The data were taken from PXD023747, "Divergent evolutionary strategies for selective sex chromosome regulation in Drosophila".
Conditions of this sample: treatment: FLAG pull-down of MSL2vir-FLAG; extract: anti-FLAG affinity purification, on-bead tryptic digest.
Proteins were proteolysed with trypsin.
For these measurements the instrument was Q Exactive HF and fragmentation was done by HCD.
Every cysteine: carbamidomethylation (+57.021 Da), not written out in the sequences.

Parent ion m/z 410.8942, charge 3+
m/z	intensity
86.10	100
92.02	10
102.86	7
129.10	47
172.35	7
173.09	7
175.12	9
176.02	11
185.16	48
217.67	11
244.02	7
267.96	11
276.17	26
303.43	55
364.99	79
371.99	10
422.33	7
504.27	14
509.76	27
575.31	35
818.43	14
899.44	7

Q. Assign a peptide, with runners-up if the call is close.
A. IVAEDKAVETR (99%)

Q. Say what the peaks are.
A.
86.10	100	imm L/I
92.02	10	unknown
102.86	7	unknown
129.10	47	unknown
172.35	7	unknown
173.09	7	unknown
175.12	9	y1
176.02	11	unknown
185.16	48	a2
217.67	11	unknown
244.02	7	unknown
267.96	11	unknown
276.17	26	y2
303.43	55	unknown
364.99	79	unknown
371.99	10	unknown
422.33	7	unknown
504.27	14	y4
509.76	27	y9++
575.31	35	y5
818.43	14	y7
899.44	7	unknown

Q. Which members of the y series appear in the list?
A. y1, y2, y4, y5, y7 and y9.

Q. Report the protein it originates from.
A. Dynein heavy chain, cytoplasmic (Dvir\GJ15472, B4MG05), residues 1233 to 1243.

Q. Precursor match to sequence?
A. Computed m/z 410.8945, giving -0.6 ppm error.